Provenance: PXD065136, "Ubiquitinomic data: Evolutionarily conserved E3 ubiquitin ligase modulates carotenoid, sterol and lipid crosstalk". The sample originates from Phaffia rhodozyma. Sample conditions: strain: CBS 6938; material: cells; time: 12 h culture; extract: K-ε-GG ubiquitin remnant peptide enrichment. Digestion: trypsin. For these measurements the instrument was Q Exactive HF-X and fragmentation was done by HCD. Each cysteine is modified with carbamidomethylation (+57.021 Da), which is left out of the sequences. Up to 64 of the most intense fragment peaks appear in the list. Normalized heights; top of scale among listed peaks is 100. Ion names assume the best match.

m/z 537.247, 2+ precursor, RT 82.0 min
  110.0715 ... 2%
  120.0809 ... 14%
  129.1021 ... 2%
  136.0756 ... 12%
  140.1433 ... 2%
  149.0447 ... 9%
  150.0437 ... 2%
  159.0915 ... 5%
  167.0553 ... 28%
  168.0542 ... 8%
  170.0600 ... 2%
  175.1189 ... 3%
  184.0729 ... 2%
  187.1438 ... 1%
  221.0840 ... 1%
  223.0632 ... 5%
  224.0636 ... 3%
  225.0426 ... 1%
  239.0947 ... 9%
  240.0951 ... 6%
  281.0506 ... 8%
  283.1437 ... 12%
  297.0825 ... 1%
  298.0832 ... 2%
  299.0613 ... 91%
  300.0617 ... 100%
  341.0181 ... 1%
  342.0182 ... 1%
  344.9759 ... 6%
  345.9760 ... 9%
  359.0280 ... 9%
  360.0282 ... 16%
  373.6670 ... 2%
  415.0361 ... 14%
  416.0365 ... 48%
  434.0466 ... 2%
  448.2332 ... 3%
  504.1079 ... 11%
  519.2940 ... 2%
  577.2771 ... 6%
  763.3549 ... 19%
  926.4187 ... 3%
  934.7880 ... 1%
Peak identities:
175.1189	y1+
448.2332	y3+
577.2771	y4+
763.3549	y5+
926.4187	y6+
373.6670	y5-NH3++
283.1437	a2+
120.0809	imm. F
136.0756	imm. Y
159.0915	imm. W
Putative IDs:
  FYWECLR | 0.99
Modifications: only the fixed ones
Molecular formula: C51H68N12O12S
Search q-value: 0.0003
Species: Phaffia rhodozyma
Precursor neutral mass: 1072.479 Da
Residues the ladder does not order: C5-L6